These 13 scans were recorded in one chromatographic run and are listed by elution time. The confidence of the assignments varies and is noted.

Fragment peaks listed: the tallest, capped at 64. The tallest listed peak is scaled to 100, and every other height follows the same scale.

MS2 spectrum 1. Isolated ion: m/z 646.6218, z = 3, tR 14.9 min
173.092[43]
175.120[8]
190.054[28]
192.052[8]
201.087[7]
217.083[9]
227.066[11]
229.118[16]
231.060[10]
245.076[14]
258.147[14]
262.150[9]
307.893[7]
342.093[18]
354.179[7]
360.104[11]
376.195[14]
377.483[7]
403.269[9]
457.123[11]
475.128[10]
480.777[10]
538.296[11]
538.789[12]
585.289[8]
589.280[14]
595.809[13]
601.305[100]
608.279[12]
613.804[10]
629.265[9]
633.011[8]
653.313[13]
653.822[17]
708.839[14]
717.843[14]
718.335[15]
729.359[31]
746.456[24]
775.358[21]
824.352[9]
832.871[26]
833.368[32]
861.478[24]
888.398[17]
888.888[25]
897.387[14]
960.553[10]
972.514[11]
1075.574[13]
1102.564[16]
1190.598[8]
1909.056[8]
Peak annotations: 258.147 = y2-NH3 | 342.093 = int. EDD-H2O | 360.104 = int. EDD | 403.269 = y3 | 480.777 = y7++ | 538.296 = y8++ | 595.809 = y9++ | 653.313 = y10++ | 708.839 = y11-H2O++ | 717.843 = y11++ | 746.456 = y5 | 775.358 = y12++ | 824.352 = y13-NH3++ | 832.871 = y13++ | 833.368 = y13++ iso1 | 861.478 = y6 | 888.398 = y14-H2O++ | 888.888 = y14-NH3++ | 897.387 = y14++ | 960.553 = y7 | 1075.574 = y8 | 1190.598 = y9
Proposed peptide: AAEDDEDDDVDTK[GG]KQK via the M+2 peak [fair, 80%]; alternatively AAEDDEDDDVDTKKQK[GG] via the M+2 peak [speculative, 10%]; alternatively AAEDDEDDDVDTKK[GG]QK via the M+2 peak [speculative, 5%]
The fragments leave the site open.

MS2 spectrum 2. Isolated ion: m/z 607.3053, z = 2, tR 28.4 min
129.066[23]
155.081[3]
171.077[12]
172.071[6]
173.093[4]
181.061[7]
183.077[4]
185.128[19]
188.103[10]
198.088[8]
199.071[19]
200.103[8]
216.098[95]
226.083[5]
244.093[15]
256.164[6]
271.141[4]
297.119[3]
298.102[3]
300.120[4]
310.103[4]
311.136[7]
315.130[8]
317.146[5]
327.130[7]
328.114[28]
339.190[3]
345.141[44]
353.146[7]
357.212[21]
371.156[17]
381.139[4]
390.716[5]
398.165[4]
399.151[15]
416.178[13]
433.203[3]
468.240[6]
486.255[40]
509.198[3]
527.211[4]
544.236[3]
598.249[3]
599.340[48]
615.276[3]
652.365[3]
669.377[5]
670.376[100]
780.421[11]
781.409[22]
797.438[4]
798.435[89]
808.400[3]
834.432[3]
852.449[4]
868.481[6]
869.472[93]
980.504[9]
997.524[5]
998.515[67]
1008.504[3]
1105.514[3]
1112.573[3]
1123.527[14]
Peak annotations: 155.081 = int. TA-H2O | 173.093 = int. TA | 185.128 = y1 | 188.103 = a2 | 198.088 = b2-H2O | 199.071 = b2-NH3 | 200.103 = int. AQ | 216.098 = b2 | 226.083 = int. NE-H2O | 244.093 = int. NE | 256.164 = y2 | 271.141 = int. AQA | 297.119 = int. NEA-H2O | 315.130 = int. NEA | 317.146 = a3 | 327.130 = b3-H2O | 328.114 = b3-NH3 | 345.141 = b3 | 357.212 = y3 | 390.716 = y7-H2O++ | 398.165 = b4-H2O | 399.151 = b4-NH3 | 416.178 = b4 | 468.240 = y4-H2O | 486.255 = y4 | 527.211 = b5-NH3 | 544.236 = b5 | 598.249 = b6-NH3 | 599.340 = y5 | 615.276 = b6 | 652.365 = y6-H2O | 670.376 = y6 | 780.421 = y7-H2O | 781.409 = y7-NH3 | 798.435 = y7 | 852.449 = y8-NH3 | 869.472 = y8 | 980.504 = y9-H2O | 998.515 = y9
Proposed peptide: TNEAQAIETAR[Label:13C(6)15N(4)] [firm, 99%]

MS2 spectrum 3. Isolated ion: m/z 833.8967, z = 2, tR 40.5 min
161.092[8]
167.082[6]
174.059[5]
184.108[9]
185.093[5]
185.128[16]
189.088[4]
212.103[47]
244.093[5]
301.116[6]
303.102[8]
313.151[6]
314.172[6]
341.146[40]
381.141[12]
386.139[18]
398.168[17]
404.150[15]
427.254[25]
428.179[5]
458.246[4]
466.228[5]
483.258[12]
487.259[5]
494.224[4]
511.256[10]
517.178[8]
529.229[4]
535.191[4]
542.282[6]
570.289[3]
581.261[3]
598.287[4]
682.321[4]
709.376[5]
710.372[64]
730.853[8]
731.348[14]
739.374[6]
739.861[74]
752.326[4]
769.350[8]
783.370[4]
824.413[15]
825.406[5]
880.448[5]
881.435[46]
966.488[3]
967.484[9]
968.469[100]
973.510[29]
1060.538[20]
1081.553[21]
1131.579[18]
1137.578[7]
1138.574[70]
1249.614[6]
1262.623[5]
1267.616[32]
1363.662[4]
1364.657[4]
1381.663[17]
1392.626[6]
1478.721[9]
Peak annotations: 161.092 = a2 | 167.082 = int. SP-H2O | 184.108 = int. PN-CO | 185.093 = int. SP | 185.128 = y1 | 189.088 = b2 | 212.103 = int. PN | 244.093 = int. NE | 301.116 = int. NEG | 314.172 = y2 | 341.146 = int. PNE | 398.168 = int. PNEG | 427.254 = y3 | 428.179 = int. SPNE | 511.256 = int. PNEGL | 529.229 = b5 | 542.282 = y4 | 598.287 = int. PNEGLS | 710.372 = y6 | 730.853 = y14-H2O++ | 731.348 = y14-NH3++ | 739.861 = y14++ | 783.370 = y15++ | 824.413 = y7 | 881.435 = y8 | 968.469 = y9 | 1081.553 = y10 | 1138.574 = y11 | 1249.614 = y12-H2O | 1267.616 = y12 | 1381.663 = y13 | 1478.721 = y14
Proposed peptide: TSPNEGLSGNPADLER[Label:13C(6)15N(4)] [firm, 99%]

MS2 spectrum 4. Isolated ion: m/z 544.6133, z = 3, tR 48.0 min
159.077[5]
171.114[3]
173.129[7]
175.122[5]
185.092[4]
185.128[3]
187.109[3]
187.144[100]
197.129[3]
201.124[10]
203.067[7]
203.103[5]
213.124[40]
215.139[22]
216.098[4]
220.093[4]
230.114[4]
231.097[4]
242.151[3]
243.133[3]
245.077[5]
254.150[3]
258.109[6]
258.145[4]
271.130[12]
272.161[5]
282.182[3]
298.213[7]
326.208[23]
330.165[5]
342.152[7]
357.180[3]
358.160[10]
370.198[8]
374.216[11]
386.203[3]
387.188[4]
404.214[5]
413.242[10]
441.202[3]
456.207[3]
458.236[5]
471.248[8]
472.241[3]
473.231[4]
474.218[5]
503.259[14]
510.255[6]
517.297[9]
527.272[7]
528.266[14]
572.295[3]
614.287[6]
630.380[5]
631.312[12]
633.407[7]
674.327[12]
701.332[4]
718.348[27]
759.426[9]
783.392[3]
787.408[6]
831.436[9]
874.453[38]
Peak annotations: 175.122 = y1 | 187.144 = a2 | 197.129 = b2-H2O | 215.139 = b2 | 330.165 = int. EVT | 358.160 = int. Q[Deamidated]EV | 374.216 = y3 | 456.207 = b4-NH3 | 471.248 = y8-H2O++ | 473.231 = b4 | 503.259 = y4 | 572.295 = b5 | 614.287 = y5-NH3 | 631.312 = y5 | 701.332 = y6-NH3 | 718.348 = y6 | 783.392 = b7-H2O | 831.436 = y7
Proposed peptide: TLQ[Deamidated]EVTQLSQEAQR [good, 85%]; alternatively TLQEVTQ[Deamidated]LSQEAQR [speculative, 10%]
The fragments leave the site open.

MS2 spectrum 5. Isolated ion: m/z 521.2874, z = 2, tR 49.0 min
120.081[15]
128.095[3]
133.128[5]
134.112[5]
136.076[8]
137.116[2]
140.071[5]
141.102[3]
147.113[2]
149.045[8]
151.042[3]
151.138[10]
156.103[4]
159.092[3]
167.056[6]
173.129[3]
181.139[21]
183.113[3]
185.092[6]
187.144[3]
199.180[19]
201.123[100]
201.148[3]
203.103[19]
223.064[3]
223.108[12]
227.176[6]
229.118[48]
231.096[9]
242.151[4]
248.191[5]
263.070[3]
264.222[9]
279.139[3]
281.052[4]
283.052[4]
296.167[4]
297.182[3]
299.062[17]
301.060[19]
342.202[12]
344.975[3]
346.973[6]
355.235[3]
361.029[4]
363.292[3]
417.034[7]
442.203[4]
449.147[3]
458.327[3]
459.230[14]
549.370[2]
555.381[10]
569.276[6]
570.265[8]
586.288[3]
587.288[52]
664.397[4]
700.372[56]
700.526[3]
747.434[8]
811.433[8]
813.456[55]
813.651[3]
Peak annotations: 136.076 = immonium Y | 181.139 = y1 | 199.180 = int. IL-CO | 201.123 = a2 | 227.176 = int. IL | 229.118 = b2 | 242.151 = int. IQ | 279.139 = y2-NH3 | 296.167 = y2 | 342.202 = b3 | 355.235 = int. LIQ | 442.203 = y3-NH3 | 459.230 = y3 | 569.276 = y4-H2O | 570.265 = y4-NH3 | 587.288 = y4 | 700.372 = y5 | 813.456 = y6
Proposed peptide: DILIQYDR[Label:13C(6)] [firm, 99%]

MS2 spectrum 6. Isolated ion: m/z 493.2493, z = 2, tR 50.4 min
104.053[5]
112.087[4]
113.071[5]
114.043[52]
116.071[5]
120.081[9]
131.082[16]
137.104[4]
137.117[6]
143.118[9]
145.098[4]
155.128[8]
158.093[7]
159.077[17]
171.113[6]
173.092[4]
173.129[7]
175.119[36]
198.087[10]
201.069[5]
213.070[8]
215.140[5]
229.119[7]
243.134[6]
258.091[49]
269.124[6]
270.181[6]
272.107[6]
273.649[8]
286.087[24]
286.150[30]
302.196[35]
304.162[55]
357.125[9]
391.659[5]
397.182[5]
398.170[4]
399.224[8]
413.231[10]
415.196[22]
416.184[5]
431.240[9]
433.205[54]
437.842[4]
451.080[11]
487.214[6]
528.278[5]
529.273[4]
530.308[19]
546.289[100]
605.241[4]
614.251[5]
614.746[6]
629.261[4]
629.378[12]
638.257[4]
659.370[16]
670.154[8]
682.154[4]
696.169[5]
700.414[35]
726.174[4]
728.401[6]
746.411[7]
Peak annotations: 120.081 = immonium F | 137.117 = y1-H2O | 155.128 = y1 | 258.091 = a2 | 270.181 = int. AVV | 286.087 = b2 | 302.196 = y2 | 357.125 = b3 | 399.224 = int. AVVE | 413.231 = y3-H2O | 431.240 = y3 | 530.308 = y4 | 629.378 = y5 | 700.414 = y6
Proposed peptide: GC[+125.0477]AVVEFK[+8.0142] [good, 90%]

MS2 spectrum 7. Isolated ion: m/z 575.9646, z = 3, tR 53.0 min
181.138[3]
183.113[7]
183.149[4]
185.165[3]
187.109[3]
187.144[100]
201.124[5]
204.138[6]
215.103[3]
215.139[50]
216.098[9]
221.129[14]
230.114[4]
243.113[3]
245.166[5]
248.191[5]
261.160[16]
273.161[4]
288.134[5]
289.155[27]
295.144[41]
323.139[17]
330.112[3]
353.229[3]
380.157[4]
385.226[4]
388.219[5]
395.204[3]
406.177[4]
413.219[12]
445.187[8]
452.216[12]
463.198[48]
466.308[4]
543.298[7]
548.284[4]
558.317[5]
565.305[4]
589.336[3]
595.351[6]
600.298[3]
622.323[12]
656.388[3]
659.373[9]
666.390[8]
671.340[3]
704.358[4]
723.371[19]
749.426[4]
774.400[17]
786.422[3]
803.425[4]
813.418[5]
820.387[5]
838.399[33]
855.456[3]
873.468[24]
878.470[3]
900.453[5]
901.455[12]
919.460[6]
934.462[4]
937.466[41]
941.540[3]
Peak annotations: 181.138 = y1 | 230.114 = b2 | 353.229 = y3 | 466.308 = y4 | 595.351 = y5 | 600.298 = b5 | 666.390 = y6 | 671.340 = b6 | 749.426 = y7-CH4SO | 813.418 = y7 | 878.470 = y8-CH4SO
Proposed peptide: TQEQLALEM[Oxidation]AELTAR[Label:13C(6)] [fair, 75%]

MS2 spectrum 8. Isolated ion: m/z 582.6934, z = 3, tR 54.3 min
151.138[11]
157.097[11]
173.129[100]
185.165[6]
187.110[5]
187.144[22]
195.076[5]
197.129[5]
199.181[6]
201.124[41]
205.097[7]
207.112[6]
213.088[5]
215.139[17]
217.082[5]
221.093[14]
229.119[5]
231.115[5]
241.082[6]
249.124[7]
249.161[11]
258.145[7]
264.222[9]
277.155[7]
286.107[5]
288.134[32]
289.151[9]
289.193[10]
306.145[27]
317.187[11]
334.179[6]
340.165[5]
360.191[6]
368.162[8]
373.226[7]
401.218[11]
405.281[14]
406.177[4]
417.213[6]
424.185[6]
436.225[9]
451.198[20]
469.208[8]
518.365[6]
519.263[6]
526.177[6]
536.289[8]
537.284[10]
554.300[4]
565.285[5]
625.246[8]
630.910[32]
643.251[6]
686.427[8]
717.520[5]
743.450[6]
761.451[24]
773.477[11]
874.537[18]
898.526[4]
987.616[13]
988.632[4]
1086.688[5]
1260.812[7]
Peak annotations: 151.138 = y1 | 173.129 = a2 | 201.124 = b2 | 258.145 = b3 | 264.222 = y2 | 630.910 = y13++ | 686.427 = y14-H2O++ | 717.520 = y7 | 773.477 = y16++ | 1260.812 = y13
Proposed peptide: TVGVEPAADGK[Label:2H(4)]GVVVVIK[Label:2H(4)] [tentative, 60%]

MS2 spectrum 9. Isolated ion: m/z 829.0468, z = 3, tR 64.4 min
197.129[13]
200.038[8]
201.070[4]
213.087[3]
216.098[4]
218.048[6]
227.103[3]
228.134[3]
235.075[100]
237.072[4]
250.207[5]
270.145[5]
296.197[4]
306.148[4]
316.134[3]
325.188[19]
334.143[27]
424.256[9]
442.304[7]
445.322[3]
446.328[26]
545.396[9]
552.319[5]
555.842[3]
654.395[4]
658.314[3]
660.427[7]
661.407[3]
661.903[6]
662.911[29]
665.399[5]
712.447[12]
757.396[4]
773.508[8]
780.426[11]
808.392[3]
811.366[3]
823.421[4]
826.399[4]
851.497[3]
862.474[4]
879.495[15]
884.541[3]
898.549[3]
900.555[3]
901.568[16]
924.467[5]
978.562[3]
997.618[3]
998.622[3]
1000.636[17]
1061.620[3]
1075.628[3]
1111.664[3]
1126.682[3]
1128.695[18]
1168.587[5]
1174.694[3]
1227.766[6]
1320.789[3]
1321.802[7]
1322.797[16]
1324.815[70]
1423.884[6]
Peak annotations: 808.392 = b6-H2O | 823.421 = y8 | 826.399 = b6 | 924.467 = y9 | 1168.587 = y11
Proposed peptide: EK[+114.0429]DPEIFC[+125.0477]DPFTSATTTTNK via the M+1 peak [tentative, 55%]

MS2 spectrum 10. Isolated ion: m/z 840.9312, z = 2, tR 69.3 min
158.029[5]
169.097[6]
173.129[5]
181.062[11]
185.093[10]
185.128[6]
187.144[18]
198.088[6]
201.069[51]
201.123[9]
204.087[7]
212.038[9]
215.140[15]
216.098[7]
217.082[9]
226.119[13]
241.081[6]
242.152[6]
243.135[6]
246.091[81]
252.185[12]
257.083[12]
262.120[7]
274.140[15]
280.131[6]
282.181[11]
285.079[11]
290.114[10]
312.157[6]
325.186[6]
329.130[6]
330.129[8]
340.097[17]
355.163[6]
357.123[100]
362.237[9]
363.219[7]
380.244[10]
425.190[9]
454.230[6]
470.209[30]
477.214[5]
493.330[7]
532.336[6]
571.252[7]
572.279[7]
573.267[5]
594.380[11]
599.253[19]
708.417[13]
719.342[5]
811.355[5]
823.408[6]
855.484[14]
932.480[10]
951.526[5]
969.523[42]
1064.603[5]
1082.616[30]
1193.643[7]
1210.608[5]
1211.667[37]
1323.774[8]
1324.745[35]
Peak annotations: 187.144 = int. TL-CO | 198.088 = int. NT-H2O | 201.069 = a1 | 215.140 = int. TL | 216.098 = int. NT | 242.152 = int. QL | 243.135 = int. LE | 252.185 = y2 | 262.120 = int. NF | 329.130 = a2 | 340.097 = b2-NH3 | 357.123 = b2 | 362.237 = y3-H2O | 363.219 = y3-NH3 | 380.244 = y3 | 470.209 = b3 | 493.330 = y4 | 571.252 = a4 | 594.380 = y5 | 599.253 = b4 | 708.417 = y6 | 855.484 = y7 | 951.526 = y8-H2O | 969.523 = y8 | 1064.603 = y9-H2O | 1082.616 = y9 | 1193.643 = y10-H2O | 1211.667 = y10 | 1324.745 = y11
Proposed peptide: C[+125.0477]QLEINFNTLQTK[+4.0251] [good, 90%]

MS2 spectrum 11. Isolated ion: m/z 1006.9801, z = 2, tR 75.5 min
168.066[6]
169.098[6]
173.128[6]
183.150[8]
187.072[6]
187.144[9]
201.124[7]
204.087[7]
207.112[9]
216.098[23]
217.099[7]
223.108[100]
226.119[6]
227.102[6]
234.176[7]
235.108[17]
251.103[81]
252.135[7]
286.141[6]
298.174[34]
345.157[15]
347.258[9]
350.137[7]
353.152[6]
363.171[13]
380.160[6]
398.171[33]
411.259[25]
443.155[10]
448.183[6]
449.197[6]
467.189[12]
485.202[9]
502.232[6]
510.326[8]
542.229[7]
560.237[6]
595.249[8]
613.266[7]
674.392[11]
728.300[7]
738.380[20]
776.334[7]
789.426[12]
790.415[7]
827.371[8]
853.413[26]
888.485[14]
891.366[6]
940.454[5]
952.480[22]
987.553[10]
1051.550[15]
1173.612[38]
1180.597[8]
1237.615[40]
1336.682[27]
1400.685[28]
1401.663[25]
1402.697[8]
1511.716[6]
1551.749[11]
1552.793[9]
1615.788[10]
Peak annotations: 187.072 = int. GE | 207.112 = int. FS-CO | 216.098 = int. SQ | 217.099 = int. FS-H2O | 223.108 = a2 | 234.176 = y2-CH4SO | 235.108 = int. FS | 251.103 = b2 | 286.141 = int. GEV | 298.174 = y2 | 345.157 = int. FSQ-H2O | 347.258 = y3-CH4SO | 350.137 = int. YGE | 363.171 = int. FSQ | 380.160 = b3-H2O | 398.171 = b3 | 411.259 = y3 | 467.189 = b4-H2O | 485.202 = b4 | 510.326 = y4 | 542.229 = int. VVDC[+125.0477] | 595.249 = b5-H2O | 613.266 = b5 | 738.380 = y5 | 776.334 = b6 | 853.413 = y6 | 888.485 = y7-CH4SO | 952.480 = y7 | 987.553 = y8-CH4SO | 1051.550 = y8 | 1173.612 = y10-CH4SO | 1180.597 = y9 | 1237.615 = y10 | 1336.682 = y11-CH4SO | 1400.685 = y11 | 1511.716 = y12-NH3 | 1615.788 = y13
Proposed peptide: SYFSQYGEVVDC[+125.0477]VIM[+15.9949]K[+4.0251] [good, 90%]

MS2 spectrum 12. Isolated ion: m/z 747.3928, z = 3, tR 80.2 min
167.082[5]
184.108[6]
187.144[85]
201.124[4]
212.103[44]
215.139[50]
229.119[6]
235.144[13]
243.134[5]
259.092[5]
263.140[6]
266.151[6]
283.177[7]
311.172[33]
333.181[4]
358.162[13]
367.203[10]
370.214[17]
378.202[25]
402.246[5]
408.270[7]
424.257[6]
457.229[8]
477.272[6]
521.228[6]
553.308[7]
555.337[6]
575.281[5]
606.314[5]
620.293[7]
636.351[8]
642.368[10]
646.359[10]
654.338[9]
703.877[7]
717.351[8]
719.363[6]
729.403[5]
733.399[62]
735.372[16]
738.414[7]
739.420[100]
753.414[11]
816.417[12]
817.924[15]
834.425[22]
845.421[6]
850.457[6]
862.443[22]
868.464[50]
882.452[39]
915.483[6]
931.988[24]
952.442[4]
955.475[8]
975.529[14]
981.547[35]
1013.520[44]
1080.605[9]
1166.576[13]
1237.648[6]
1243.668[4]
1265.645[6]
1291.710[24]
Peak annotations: -
Proposed peptide: unknown

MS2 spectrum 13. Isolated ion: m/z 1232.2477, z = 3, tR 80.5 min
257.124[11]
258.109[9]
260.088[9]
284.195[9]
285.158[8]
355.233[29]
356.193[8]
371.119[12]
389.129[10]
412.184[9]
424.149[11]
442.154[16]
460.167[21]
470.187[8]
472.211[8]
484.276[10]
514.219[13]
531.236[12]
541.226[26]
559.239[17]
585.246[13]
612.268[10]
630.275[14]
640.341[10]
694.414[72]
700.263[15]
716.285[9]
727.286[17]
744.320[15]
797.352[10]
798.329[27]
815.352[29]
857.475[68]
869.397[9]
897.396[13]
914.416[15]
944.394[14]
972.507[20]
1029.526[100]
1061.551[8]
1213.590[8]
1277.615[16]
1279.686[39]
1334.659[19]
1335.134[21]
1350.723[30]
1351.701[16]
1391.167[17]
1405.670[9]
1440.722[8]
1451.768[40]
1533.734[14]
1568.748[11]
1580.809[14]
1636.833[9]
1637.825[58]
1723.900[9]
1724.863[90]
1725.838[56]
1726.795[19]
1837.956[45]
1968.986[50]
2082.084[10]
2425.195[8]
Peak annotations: 258.109 = b3 | 442.154 = b5-H2O | 460.167 = b5 | 541.226 = b6-H2O | 559.239 = b6 | 612.268 = b7-H2O | 630.275 = b7 | 727.286 = b8-NH3 | 744.320 = b8 | 797.352 = b9-H2O | 798.329 = b9-NH3 | 815.352 = b9 | 897.396 = b10-NH3 | 914.416 = b10
Proposed peptide: AEGSDVANAVLDGADC[+125.0477]IM[+15.9949]LSGETAK[+114.0429]GDYPLEAVR via the M+2 peak [tentative, 60%]

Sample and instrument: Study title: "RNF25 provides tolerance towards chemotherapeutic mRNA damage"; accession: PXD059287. Organism of origin: Homo sapiens. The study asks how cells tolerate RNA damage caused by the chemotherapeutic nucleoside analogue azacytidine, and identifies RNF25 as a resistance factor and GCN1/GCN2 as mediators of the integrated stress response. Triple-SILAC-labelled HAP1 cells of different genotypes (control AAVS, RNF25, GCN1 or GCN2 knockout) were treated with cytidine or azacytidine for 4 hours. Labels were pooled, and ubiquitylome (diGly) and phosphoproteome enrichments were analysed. Sample details: strain: HAP1; material: cells; dose: 5 µM; time: 4 hours; extract: diGly (ubiquitin remnant) peptide enrichment. Digestion enzyme: trypsin. Run on Q Exactive Plus, fragmented with HCD.